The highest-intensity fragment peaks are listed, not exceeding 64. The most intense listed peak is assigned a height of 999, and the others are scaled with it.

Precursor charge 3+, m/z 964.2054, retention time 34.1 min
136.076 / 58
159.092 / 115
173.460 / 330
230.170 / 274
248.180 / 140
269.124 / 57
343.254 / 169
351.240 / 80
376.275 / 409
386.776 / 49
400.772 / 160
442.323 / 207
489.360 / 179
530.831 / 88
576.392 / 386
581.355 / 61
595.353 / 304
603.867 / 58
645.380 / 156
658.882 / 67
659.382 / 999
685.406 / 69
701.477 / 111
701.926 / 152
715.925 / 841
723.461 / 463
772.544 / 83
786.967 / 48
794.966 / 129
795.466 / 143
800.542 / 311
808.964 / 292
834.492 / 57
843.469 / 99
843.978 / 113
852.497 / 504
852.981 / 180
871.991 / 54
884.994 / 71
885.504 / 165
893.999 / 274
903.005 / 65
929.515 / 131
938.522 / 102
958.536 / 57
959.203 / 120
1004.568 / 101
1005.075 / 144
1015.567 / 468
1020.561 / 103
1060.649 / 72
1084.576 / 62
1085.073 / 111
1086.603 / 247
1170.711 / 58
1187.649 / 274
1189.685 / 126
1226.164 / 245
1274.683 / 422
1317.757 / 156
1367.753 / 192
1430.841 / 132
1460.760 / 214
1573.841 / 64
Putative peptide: [+229.1629]-NK[+229.1629]VPYEQLWSTAYEFSIK[+229.1629] (confidence 99%)
Modified residues: a TMT 6/10/11-plex tag on the N-terminus, a TMT 6/10/11-plex tag on K2 and a TMT 6/10/11-plex tag on K18
Monoisotopic mass: 2889.5885 Da
Precursor error: +2.0 ppm
Backbone bonds with an ion: 15 of 17
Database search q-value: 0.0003
Species: Homo sapiens
Observed mass: 2889.594 Da
Order not fixed by the main ion series: N1-K2, P4-Y5
Fragment ions: 136.076 Imm-Y, 159.092 Imm-W, 230.170 tag ion, 351.240 b2^2+, 376.275 y1, 400.772 b3^2+, 489.360 y2, 530.831 b5^2+, 576.392 y3, 595.353 b6^2+, 659.382 b7^2+, 701.477 b2, 715.925 b8^2+, 723.461 y4, 772.544 a3, 800.542 b3, 808.964 b9^2+, 834.492 y5-H2O, 843.469 b10-H2O^2+, 843.978 b10-H2O^2+ M+1, 852.497 y5, 893.999 b11-H2O^2+, 903.005 b11^2+, 929.515 b12-H2O^2+, 938.522 b12^2+, 958.536 prec-NH3^3+, 1015.567 y6, 1060.649 b5, 1084.576 b14^2+, 1085.073 b14^2+ M+1, 1086.603 y7, 1187.649 y8, 1274.683 y9, 1317.757 b7, 1430.841 b8, 1460.760 y10, 1573.841 y11

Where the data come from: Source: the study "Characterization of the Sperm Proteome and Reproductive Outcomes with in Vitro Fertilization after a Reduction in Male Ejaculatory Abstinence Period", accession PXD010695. Sample species: Homo sapiens. Sample details: material: sperm from semen; clinical group: normal. Protein digestion was performed with trypsin. The mass spectrometer used was Orbitrap Fusion, with HCD as the fragmentation method.